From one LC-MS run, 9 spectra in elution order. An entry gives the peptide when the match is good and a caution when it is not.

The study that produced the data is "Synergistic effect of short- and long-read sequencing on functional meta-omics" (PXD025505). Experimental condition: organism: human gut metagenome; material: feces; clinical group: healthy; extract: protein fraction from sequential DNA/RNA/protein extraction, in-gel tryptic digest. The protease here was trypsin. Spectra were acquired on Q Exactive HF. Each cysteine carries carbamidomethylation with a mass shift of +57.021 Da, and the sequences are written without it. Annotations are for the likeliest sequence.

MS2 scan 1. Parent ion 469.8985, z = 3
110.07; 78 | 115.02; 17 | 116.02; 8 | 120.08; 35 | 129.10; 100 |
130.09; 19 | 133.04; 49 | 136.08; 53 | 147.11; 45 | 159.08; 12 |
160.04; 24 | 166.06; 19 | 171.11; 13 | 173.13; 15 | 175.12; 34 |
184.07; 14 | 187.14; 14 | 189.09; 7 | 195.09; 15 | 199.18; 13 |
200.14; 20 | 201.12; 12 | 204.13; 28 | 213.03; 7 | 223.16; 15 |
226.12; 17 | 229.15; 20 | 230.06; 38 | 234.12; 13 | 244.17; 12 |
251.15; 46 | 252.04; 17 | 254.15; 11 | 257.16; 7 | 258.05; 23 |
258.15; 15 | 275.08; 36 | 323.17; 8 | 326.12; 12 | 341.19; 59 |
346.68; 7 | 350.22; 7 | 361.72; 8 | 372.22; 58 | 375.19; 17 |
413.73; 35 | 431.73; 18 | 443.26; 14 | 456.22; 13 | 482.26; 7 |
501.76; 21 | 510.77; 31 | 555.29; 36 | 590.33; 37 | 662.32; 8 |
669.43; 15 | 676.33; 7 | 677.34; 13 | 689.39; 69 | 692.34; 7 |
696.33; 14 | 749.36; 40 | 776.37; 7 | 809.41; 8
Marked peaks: y1 +K (147.11) | y2 +G (204.13) | y4 +DH (456.22) | y5 +V (555.29) | y6 +H (692.34) | y6^2 (346.68) | y7 +G (749.36) | y7^2 (375.19) | y8^2 +I (431.73) | y9^2 +T (482.26) | y10^2 +G (510.77) | b2 +CN (275.08) | y1-H2O (129.10) | y1-NH3 (130.09) | y10-H2O^2 (501.76) | b2-NH3 (258.05) | a1 (133.04) | immonium H (110.07)
Peptide matches: {"CNIGTIGHVDHGK": "firm, 99%"}
Error: +0.8 ppm; Cleavages seen: 10 of 12

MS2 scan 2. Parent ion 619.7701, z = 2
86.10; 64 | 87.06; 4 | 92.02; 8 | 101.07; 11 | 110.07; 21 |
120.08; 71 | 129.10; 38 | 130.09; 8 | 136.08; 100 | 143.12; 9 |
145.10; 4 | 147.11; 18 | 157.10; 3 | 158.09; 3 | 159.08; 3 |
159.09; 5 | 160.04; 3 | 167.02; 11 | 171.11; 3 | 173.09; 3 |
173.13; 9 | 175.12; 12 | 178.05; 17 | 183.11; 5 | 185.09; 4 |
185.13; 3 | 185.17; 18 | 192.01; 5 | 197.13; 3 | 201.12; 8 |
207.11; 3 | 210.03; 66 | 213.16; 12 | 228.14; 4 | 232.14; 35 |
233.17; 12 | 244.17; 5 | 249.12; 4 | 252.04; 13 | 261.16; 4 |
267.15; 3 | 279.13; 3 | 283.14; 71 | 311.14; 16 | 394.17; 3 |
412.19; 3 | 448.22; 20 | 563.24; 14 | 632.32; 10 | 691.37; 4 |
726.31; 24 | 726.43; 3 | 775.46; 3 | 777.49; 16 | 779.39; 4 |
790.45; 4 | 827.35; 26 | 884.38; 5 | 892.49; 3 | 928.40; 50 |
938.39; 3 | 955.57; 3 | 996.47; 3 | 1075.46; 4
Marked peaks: y1 +R (175.12) | y2 +G (232.14) | y4 +TN(+0.98) (448.22) | y5 +D (563.24) | y6 +Y (726.31) | y7 +T (827.35) | y8 +T (928.40) | b2 +YF (311.14) | b3 +T (412.19) | y1-NH3 (158.09) | b3-H2O (394.17) | a2 (283.14) | internal FT (249.12) | immonium F (120.08) | immonium Y (136.08)
Peptide matches: {"YFTTYDTN(+0.98)GR": "firm, 99%"}
Error: +0.4 ppm; Cleavages seen: 7 of 9

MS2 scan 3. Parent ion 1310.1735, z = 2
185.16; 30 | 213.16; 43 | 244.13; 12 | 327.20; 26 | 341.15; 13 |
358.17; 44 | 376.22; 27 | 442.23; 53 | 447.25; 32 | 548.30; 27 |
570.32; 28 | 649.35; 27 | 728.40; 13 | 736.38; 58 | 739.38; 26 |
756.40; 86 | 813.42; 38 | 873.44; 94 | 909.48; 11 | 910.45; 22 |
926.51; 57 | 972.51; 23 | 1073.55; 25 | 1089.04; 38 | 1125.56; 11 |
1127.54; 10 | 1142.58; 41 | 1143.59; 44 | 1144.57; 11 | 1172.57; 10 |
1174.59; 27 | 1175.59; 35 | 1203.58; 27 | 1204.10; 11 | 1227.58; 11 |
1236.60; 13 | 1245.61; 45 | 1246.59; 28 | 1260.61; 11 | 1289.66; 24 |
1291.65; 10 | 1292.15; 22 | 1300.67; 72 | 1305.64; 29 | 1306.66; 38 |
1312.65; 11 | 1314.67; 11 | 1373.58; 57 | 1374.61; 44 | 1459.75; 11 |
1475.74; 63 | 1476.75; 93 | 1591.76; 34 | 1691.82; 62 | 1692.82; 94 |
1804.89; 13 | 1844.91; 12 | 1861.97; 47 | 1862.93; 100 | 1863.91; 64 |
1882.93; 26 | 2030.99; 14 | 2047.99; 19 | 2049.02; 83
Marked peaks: y3 +TQK (376.22) | y4 +A (447.25) | y5 +T (548.30) | y6 +T (649.35) | y7 +S (736.38) | y8 +H (873.44) | y9 +V (972.51) | y10 +T (1073.55) | y11 +T (1174.59) | y12 +M (1305.64) | y14 +GL (1475.74) | y16 +TD (1691.82) | y17 +I (1804.89) | y19 +WG (2047.99) | b2 +VL (213.16) | b3 +N (327.20) | b4 +D (442.23) | b5 +K (570.32) | b6 +W (756.40) | b7 +G (813.42) | b8 +I (926.51) | b10 +TD (1142.58) | y18-NH3 (1844.91) | y19-NH3 (2030.99) | b6-NH3 (739.38) | b8-NH3 (909.48) | b10-NH3 (1125.56) | b17-H2O (1863.91) | b23-NH3^2 (1227.58) | a2 (185.16) | a6 (728.40) | precursor-NH3^2 (1300.67) | internal DK (244.13) | internal NDK (358.17) | b10 13C (1143.59) | y11 13C (1175.59) | y14 13C (1476.75) | y16 13C (1692.82)
Peptide matches: {"VLNDKWGITDGLMTTVHSTTATQK via the M+2 peak": "firm, 99%"}
Cleavages seen: 18 of 23

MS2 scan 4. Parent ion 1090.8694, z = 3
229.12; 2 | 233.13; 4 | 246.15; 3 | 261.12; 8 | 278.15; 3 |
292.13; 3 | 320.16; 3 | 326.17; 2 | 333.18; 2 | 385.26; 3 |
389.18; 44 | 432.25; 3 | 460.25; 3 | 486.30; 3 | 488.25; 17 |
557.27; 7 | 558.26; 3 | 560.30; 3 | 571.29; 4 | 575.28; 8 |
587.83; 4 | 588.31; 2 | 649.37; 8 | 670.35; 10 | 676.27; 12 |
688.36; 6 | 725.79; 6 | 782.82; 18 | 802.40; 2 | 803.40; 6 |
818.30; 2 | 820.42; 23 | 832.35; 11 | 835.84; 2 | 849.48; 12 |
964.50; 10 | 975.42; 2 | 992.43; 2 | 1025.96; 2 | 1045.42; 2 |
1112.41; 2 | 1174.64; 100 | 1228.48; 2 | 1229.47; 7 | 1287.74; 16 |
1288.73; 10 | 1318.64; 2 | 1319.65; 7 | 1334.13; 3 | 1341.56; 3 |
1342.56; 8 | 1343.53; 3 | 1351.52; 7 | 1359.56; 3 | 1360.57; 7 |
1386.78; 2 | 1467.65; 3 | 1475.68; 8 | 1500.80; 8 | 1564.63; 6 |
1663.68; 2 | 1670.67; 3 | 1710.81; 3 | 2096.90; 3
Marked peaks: y3 +PIR (385.26) | y4 +T (486.30) | y5 +Y (649.37) | y7 +SI (849.48) | y8 +D (964.50) | y10 +PI (1174.64) | y10^2 (587.83) | y11 +I (1287.74) | y12 +V (1386.78) | b3 +GYV (320.16) | b5 +PA (488.25) | b14 (1670.67) | b14^2 (835.84) | a5 (460.25) | internal PID (326.17)
Peptide matches: {"GYVPADENREYCTDVNVIPIDSIYTPIR via the M+1 peak": "tentative, 55%", "GYVPADENREYCTDVN(+0.98)VIPIDSIYTPIR": "speculative, 35%"}
A deamidated peptide is hard to tell from a heavier isotope of the unmodified one.

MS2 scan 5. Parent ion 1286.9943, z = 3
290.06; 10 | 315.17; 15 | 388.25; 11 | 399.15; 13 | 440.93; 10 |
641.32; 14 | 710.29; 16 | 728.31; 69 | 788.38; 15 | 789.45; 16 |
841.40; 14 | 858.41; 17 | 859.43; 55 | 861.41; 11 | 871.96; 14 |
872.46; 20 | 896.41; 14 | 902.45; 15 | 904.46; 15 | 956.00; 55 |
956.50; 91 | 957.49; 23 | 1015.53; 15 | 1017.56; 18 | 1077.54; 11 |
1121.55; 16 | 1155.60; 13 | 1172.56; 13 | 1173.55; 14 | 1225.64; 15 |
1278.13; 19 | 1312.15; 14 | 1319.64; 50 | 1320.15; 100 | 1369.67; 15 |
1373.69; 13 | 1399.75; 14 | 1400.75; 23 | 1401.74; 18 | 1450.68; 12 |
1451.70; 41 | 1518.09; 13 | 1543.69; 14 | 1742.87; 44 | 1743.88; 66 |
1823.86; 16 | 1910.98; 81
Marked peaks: y7 (789.45) | y8 +D (904.46) | y9 +L (1017.56) | y11 +AH (1225.64) | y16 (1742.87) | y16^2 (871.96) | y18 +PA (1910.98) | y18^2 (956.00) | y25^2 (1319.64) | y27^2 +YV (1450.68) | b9 (858.41) | b10 +V (957.49) | b7-H2O (641.32) | b9-NH3 (841.40) | y18^2 13C (956.50) | y25^2 13C (1320.15) | y16 13C (1743.88)
Peptide matches: {"NGSITSVQAVYVPADDLTDPAPATTFAHLDATTVLER via the M+2 peak": "tentative, 55%", "anything else": "tentative, 45%"}

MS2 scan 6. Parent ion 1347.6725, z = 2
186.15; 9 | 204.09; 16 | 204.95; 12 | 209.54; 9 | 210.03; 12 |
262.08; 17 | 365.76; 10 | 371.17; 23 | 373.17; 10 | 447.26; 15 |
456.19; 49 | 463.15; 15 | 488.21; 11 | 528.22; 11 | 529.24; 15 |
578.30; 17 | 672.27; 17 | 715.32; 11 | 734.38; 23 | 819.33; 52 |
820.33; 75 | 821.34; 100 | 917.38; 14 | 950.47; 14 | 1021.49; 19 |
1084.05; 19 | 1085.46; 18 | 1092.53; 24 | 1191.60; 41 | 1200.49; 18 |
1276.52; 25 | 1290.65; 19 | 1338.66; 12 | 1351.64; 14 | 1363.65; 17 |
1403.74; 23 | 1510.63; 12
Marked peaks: y4 (447.26) | y5 +M (578.30) | y7 +GV (734.38) | y9 +TD (950.47) | y10 +A (1021.49) | y11 +A (1092.53) | y12 +V (1191.60) | y13 +V (1290.65) | y14 +L (1403.74) | b2 +NM(+15.99) (262.08) | b9-NH3 (917.38) | precursor-NH3^2 (1338.66) | internal TDGV (373.17)
Peptide matches: {"NM(+15.99)ITGAAQMDGAILVVAATDGVMAQTK via the M+1 peak": "fair, 80%", "NMITGAAQM(+15.99)DGAILVVAATDGVMAQTK via the M+1 peak": "speculative, 5%"}
Positional isomers that this scan does not fully resolve.

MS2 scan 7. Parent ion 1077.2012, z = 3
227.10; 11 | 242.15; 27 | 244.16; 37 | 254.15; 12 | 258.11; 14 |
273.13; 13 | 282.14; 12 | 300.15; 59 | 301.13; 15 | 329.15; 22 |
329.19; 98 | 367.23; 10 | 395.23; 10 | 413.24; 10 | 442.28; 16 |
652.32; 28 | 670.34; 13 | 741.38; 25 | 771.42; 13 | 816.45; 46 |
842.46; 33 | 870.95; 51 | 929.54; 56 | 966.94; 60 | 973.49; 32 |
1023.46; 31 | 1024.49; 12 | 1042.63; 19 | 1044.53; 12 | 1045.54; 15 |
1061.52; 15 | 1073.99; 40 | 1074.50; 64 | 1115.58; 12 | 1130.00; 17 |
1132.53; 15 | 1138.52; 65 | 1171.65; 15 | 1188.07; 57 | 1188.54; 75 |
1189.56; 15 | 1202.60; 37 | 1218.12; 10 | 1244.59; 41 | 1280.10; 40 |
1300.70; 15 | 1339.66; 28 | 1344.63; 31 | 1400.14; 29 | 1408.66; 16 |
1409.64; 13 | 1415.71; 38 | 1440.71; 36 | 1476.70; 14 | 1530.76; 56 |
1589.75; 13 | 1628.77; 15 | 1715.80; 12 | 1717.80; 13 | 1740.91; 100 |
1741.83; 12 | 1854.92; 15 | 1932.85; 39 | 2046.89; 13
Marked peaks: y3 +PGR (329.19) | y4 +L (442.28) | y7 +SEI (771.42) | y8 +A (842.46) | y9 +M (973.49) | y10 +A (1044.53) | y11 +A (1115.58) | y12 +S (1202.60) | y13 +H (1339.66) | y14 +T (1440.71) | y16 +GM (1628.77) | y17 +S (1715.80) | y19 +GC (1932.85) | y19^2 (966.94) | y20^2 +I (1023.46) | y21^2 +T (1073.99) | y22^2 +E (1138.52) | y23^2 +V (1188.07) | y24^2 +L (1244.59) | y25^2 +A (1280.10) | y26^2 +E (1344.63) | y27^2 +Q (1408.66) | b3 +EGI (300.15) | b4 +I (413.24) | b6 +QE (670.34) | b7 +A (741.38) | y22-NH3^2 (1130.00) | y27-NH3^2 (1400.14) | b3-H2O (282.14) | b4-H2O (395.23) | b6-H2O (652.32) | internal IQ (242.15) | internal QE (258.11) | y10 13C (1045.54)
Peptide matches: {"EGIIQEALVETIGCSGMTHSAAMASEILPGR via the M+1 peak": "firm, 99%"}
Cleavages seen: 22 of 30

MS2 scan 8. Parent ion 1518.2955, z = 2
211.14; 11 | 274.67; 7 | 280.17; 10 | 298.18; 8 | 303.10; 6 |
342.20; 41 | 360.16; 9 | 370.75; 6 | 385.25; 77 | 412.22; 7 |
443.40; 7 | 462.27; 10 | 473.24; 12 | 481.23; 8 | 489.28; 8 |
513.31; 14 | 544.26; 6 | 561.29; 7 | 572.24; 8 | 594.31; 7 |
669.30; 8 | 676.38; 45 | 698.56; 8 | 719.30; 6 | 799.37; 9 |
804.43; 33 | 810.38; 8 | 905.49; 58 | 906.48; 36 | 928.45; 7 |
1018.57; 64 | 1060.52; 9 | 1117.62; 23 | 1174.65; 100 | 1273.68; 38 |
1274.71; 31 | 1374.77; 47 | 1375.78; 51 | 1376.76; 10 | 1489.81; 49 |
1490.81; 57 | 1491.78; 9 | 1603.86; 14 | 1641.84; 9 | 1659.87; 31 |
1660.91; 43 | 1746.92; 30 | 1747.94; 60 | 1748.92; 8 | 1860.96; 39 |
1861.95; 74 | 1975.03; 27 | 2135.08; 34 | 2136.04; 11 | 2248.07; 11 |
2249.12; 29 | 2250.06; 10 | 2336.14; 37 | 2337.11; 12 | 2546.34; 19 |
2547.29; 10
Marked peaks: y3 +PLR (385.25) | y4 +Q (513.31) | y5 +Y (676.38) | y6 +Q (804.43) | y7 +T (905.49) | y8 +L (1018.57) | y9 +V (1117.62) | y10 +G (1174.65) | y12 +TV (1374.77) | y13 +D (1489.81) | y16 +SGI (1746.92) | y17 +N(+0.98) (1861.95) | y18 +I (1975.03) | y19 +C (2135.08) | y20 +N (2249.12) | y21 +S (2336.14) | y23 +PL (2546.34) | b3 +IID (342.20) | b4 +F (489.28) | b9 (1060.52) | internal PL (211.14) | internal PLS-H2O (280.17) | internal PLS (298.18) | internal DFP (360.16) | internal PLSN (412.22) | internal IDFP (473.24) | internal PLSNC (572.24) | y12 13C (1375.78) | y13 13C (1490.81) | y16 13C (1747.94)
Peptide matches: {"IIDFPLSNCIN(+0.98)SGIDTVGVLTQYQPLR via the M+1 peak": "good, 90%"}
Cleavages seen: 18 of 26

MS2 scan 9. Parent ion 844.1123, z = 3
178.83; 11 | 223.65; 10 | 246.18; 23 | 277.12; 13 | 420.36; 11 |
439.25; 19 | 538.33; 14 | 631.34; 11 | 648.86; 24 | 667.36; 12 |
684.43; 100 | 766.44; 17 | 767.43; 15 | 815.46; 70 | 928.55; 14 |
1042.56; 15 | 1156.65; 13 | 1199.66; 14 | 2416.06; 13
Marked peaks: y2 +VK (246.18) | y6 (684.43) | y7 +M (815.46) | y8 +I (928.55) | y10 +NN (1156.65) | b6 (538.33) | b8 +EV (766.44) | b10 +FE (1042.56) | internal FE (277.12) | internal PVLE (439.25)
Peptide matches: {"AGKPAIEVFEEAMNNIMPVLEVK via the M+1 peak": "good, 90%"}
Cleavages seen: 8 of 22